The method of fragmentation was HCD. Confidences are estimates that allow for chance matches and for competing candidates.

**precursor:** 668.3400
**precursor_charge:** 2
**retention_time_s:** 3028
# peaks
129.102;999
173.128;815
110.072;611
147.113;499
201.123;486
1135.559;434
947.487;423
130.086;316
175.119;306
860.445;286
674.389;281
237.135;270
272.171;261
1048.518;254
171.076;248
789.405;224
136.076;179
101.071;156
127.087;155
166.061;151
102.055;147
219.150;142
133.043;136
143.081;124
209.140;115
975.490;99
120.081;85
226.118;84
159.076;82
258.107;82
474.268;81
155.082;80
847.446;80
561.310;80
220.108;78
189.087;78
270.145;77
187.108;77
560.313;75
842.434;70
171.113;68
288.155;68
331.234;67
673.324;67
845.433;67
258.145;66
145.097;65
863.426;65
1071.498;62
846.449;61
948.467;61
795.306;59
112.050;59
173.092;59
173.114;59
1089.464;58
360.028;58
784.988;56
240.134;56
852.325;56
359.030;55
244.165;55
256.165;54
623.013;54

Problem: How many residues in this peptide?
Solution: Length: 13 residues.

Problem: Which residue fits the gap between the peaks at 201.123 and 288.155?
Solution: Gap: 87.032 | Match: serine (S) | Residue mass: 87.032

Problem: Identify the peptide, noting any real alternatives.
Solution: SLSTSADSLTTPR - 99%

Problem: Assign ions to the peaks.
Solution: [(175.119, "y1"), (272.171, "y2"), (474.268, "y4"), (674.389, "y6"), (789.405, "y7"), (860.445, "y8"), (947.487, "y9"), (1048.518, "y10"), (1135.559, "y11"), (201.123, "b2"), (288.155, "b3"), (842.434, "y8-H2O"), (270.145, "b3-H2O"), (173.128, "a2")]

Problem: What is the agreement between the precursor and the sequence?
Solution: Theoretical m/z 668.3412; mass error -1.7 ppm.

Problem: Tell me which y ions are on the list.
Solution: y1, y2, y4, y6, y7, y8, y9, y10 and y11.

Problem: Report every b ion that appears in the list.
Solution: b2 and b3.